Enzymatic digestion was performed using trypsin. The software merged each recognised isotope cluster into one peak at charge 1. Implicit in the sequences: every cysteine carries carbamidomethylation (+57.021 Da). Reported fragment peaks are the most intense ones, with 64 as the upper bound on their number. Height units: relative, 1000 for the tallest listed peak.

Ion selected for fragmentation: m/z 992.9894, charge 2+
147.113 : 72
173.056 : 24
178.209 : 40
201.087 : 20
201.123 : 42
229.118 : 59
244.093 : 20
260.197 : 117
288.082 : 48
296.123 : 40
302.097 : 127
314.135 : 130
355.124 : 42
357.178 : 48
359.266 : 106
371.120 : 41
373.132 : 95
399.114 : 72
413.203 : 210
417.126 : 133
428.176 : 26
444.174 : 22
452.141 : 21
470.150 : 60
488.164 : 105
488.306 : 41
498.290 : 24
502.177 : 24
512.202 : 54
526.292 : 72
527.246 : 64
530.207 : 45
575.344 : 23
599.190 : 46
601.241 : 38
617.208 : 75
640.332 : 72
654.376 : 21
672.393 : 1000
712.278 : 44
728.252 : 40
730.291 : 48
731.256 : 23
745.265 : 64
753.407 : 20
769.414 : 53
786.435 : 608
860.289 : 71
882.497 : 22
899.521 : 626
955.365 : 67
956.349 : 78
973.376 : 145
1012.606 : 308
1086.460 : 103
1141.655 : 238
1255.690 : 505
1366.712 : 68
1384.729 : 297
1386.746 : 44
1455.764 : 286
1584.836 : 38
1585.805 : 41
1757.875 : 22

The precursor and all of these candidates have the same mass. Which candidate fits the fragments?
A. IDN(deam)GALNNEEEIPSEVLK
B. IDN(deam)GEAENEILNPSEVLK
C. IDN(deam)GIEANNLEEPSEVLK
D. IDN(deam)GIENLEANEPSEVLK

The answer is B.

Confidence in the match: fairly confident
Ions assigned:
mz,ion
147.113,y(1)
173.056,internal N(deam)G
201.087,internal EA
201.123,a(2)
229.118,b(2)
244.093,internal EN
260.197,y(2)
288.082,internal DN(deam)G
296.123,internal PSE-H2O
302.097,internal N(deam)GE
314.135,internal PSE
357.178,internal NEI
359.266,y(3)
413.203,internal PSEV
417.126,internal DN(deam)GE
428.176,internal NPSE
444.174,internal EAEN
488.306,y(4)
498.290,y(9)-NH3++
512.202,b(5)-H2O
526.292,internal PSEVL
530.207,b(5)
575.344,y(5)
601.241,b(6)
654.376,y(6)-H2O
672.393,y(6)
712.278,b(7)-H2O
730.291,b(7)
769.414,y(7)-NH3
786.435,y(7)
882.497,y(8)-NH3
899.521,y(8)
955.365,b(9)-H2O
956.349,b(9)-NH3
973.376,b(9)
1012.606,y(9)
1086.460,b(10)
1141.655,y(10)
1255.690,y(11)
1366.712,y(12)-H2O
1384.729,y(12)
1455.764,y(13)